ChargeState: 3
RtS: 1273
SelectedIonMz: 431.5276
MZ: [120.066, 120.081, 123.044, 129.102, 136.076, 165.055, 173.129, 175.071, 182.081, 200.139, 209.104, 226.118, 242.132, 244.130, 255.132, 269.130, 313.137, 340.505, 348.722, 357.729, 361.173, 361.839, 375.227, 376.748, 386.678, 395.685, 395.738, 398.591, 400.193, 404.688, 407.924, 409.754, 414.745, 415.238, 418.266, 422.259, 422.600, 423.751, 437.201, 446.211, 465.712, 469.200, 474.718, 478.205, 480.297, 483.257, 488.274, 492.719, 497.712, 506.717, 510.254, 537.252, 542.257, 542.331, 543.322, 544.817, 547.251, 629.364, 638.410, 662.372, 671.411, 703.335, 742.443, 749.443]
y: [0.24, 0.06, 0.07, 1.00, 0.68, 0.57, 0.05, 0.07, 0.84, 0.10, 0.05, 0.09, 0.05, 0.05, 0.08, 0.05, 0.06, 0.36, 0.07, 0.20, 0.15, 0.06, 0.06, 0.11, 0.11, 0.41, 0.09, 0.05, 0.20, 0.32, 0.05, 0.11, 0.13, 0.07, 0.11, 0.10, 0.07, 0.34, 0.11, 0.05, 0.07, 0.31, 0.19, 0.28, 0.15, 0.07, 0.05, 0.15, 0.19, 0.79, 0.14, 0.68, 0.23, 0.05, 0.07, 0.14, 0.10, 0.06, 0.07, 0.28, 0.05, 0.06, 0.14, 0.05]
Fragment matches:
m/z 136.076: immonium Y
m/z 175.071: int. SS
m/z 182.081: y1
m/z 269.130: b4++
m/z 361.173: b6++
m/z 395.685: b7-H2O++
m/z 400.193: b3
m/z 404.688: b7++
m/z 469.200: b8-H2O++
m/z 478.205: b8++
m/z 497.712: b9-H2O++
m/z 506.717: b9++
m/z 537.252: b4
m/z 547.251: b10-H2O++
Candidate sequences:
- RQDHPSSM[Oxidation]GVY [99%]
Modifications: oxidation on M8
Precursor mass error: -0.4 ppm
Intensity explained: 43%
Bond coverage: 7 of 10
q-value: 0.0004
Protein's organism: Homo sapiens

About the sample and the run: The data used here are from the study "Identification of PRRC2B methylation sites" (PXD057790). Organism of origin: Homo sapiens. Conditions of this sample: strain: HEK 293T; extract: chymotrypsin digest. Peptides were generated by digestion with chymotrypsin. Setup: Q Exactive, HCD.